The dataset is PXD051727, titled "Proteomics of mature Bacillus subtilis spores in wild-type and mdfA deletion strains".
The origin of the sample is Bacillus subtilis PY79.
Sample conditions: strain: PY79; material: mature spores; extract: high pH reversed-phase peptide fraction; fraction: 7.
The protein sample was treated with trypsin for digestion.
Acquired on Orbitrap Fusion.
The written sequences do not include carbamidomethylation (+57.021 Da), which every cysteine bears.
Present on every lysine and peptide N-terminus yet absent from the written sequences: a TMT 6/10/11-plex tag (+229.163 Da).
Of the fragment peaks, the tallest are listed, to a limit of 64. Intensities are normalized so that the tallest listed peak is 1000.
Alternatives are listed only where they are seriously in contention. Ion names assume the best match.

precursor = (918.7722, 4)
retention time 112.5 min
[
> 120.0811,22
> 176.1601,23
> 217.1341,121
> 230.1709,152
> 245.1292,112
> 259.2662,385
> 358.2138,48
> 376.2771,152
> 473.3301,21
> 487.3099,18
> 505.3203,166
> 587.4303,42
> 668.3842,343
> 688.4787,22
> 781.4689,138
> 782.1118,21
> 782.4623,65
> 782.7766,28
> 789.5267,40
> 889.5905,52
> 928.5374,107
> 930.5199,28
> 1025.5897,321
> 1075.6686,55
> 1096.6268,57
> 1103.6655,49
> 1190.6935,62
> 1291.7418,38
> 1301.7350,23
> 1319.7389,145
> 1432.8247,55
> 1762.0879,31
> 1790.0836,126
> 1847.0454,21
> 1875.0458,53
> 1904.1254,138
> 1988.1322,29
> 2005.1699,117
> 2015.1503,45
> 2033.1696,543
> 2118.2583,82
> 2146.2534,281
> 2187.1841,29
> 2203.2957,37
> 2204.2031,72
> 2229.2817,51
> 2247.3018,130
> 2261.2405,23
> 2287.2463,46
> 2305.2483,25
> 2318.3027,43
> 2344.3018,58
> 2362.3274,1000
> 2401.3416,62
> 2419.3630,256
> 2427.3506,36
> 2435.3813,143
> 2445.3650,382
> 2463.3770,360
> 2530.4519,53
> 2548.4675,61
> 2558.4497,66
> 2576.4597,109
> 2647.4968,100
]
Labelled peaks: 120.0811 Imm-F, 217.1341 PF-CO internal, 230.1709 intact tag, 245.1292 PF internal, 358.2138 PFL internal, 376.2771 y1, 487.3099 y2-H2O, 505.3203 y2, 587.4303 b1, 668.3842 y3, 688.4787 b2, 781.4689 y4, 789.5267 b3, 928.5374 y5, 1025.5897 y6, 1075.6686 a5, 1096.6268 y7, 1103.6655 b5, 1190.6935 b6, 1291.7418 a7, 1301.7350 b7-H2O, 1319.7389 b7, 1432.8247 b8, 1762.0879 a9, 1790.0836 b9, 1904.1254 b10, 2005.1699 a11, 2015.1503 b11-H2O, 2033.1696 b11, 2118.2583 a12, 2146.2534 b12, 2229.2817 b13-H2O, 2247.3018 b13, 2344.3018 b14-H2O, 2362.3274 b14, 2435.3813 a15, 2445.3650 b15-H2O, 2463.3770 b15, 2548.4675 a16, 2558.4497 b16-H2O, 2576.4597 b16, 2647.4968 b17
Leading candidate: KTTQWSEIKNEITDTLAPFLYEK
Match confidence: high, 99%
Modifications: only the fixed ones; Molecular formula: C158[13C]16H275N33[15N]4O48; Error: -1.0 ppm; Matched intensity: 81%; Bond coverage: 21 of 22; Order not fixed by the main ion series: Q4-W5